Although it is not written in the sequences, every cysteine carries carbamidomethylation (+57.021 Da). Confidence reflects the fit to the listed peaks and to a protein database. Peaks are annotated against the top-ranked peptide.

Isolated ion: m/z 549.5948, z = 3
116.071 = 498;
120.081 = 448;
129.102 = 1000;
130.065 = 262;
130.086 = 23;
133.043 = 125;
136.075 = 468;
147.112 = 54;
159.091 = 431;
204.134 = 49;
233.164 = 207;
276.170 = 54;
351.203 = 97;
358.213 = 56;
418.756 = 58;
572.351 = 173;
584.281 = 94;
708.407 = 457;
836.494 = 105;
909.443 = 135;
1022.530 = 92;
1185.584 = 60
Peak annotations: y1 (116.07), imm(F) (120.08), imm(C(cam)) (133.04), imm(Y) (136.08), imm(W) (159.09), b5 (584.28), b8 (909.44), b9 (1022.53), b10 (1185.58)
Suggested sequence: AFLHDPLDIYWCP
Confidence: probable
Modifications: only the fixed ones; Theoretical neutral mass: 1645.7599 Da; Precursor mass error: +1.6 ppm; Share of listed intensity explained: 48%; Cleavages seen: 5 of 12; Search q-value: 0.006; Precursor neutral mass: 1645.763 Da

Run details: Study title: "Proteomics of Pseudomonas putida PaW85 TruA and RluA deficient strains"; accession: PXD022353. Sample: Pseudomonas putida KT2440. Sample details: strain: PaW85 (KT2440 isogenic); material: whole cells; genotype: rluA deletion; medium: M9 glucose + casamino acids; time: mid-log phase. The proteins underwent trypsin digestion. Instrument for these spectra: LTQ Orbitrap XL.